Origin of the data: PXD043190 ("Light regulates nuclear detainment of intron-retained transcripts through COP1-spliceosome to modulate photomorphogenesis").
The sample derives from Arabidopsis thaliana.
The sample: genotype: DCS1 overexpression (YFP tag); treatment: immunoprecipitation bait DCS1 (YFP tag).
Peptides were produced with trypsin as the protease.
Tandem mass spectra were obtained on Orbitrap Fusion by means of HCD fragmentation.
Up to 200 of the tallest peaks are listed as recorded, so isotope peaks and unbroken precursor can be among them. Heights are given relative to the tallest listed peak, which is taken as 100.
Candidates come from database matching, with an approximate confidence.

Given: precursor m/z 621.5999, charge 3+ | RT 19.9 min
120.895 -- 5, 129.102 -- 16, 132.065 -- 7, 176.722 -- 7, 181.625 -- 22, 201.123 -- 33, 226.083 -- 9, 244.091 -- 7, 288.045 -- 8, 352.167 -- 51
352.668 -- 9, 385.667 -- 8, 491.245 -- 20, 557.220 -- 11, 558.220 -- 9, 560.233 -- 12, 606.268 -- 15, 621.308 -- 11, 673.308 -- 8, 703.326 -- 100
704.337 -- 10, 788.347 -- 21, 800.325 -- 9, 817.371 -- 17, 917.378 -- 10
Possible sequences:
#1 DLKDNSDEENPDTNEK: high, 90%
Error: -1.9 ppm
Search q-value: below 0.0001
Order taken from the database: D1-S6, T13-K16
Identified fragments: y6 703.326, y6^2 352.167, a2 201.123, b7 788.347, y4 491.245, y7 817.371, y1-18 129.102, y5 606.268, int(PDTNE) 557.220, b8 917.378, int(EN-18) 226.083, y6^2 M+1 352.668, b6 673.308, b7-18^2 385.667, int(EN) 244.091